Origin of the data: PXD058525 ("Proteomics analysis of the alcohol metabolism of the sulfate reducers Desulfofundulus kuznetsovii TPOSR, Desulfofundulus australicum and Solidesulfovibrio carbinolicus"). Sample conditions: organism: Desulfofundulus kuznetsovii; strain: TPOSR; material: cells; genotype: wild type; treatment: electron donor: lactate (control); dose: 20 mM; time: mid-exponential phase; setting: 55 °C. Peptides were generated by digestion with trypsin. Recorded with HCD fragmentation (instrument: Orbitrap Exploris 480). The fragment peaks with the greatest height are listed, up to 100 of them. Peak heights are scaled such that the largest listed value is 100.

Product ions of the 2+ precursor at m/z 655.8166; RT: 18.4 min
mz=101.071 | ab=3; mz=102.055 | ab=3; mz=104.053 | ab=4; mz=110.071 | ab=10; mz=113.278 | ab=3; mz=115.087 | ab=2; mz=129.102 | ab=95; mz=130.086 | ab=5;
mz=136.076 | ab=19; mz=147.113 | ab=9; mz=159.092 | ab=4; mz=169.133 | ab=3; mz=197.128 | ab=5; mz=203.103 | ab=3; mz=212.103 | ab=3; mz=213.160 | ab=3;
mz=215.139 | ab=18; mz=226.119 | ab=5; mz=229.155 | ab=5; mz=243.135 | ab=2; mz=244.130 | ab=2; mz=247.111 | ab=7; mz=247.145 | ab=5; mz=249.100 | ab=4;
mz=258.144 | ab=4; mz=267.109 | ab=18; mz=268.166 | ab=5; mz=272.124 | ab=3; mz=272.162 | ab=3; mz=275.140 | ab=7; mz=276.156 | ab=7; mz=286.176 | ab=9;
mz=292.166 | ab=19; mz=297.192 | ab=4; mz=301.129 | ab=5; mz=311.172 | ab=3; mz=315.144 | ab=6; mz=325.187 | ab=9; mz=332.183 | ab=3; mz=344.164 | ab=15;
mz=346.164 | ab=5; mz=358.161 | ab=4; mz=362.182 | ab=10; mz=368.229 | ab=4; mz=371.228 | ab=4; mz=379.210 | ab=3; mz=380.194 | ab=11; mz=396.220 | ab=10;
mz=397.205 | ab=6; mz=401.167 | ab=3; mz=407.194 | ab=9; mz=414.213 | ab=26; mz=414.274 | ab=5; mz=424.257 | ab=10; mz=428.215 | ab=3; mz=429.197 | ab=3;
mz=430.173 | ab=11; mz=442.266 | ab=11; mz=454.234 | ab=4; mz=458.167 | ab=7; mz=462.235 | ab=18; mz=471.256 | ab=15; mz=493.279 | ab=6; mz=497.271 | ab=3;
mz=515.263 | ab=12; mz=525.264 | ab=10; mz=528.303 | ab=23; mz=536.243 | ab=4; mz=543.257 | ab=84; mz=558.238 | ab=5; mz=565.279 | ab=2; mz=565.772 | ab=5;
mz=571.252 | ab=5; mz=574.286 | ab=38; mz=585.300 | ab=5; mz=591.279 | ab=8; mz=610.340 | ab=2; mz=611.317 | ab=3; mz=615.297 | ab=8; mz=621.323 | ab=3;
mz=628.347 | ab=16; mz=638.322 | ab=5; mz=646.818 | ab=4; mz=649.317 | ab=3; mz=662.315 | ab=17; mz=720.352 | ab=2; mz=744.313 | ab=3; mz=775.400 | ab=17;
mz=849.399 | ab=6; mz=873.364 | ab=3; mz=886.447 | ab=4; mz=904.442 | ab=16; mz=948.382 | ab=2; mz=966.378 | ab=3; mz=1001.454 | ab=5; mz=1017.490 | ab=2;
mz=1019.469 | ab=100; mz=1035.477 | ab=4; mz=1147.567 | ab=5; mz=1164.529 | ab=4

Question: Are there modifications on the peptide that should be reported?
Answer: No.

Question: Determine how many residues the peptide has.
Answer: It has 10 residues.

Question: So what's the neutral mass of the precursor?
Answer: Subtract 1.00728 from the m/z and multiply the result by 2: 1309.619 Da.

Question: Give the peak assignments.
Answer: 102.055: imm. E; 129.102: y1-H2O; 130.086: y1-NH3; 136.076: imm. Y; 147.113: y1; 159.092: imm. W; 258.144: y2-H2O; 275.140: b2-NH3; 276.156: y2; 292.166: b2; 358.161: int(DEL); 407.194: b3; 429.197: int(DELA); 462.235: y3; 565.279: y9-H2O^2+; 565.772: y9-NH3^2+; 574.286: y9^2+; 591.279: y4; 621.323: a5; 646.818: parent-H2O^2+; 649.317: b5; 662.315: y5; 720.352: b6; 775.400: y6; 849.399: b7; 904.442: y7; 1001.454: y8-H2O; 1019.469: y8; 1035.477: b8; 1147.567: y9; 1164.529: b9

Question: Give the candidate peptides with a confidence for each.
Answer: YKDELAEWEK
Certainty: 99%

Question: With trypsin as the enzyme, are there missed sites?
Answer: 1 left uncut: after K2.

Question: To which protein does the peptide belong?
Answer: NAD(P)H-flavin reductase (SAMN02745219_00969, A0A1M6DM10, Desulfofundulus thermosubterraneus), residues 160 to 169.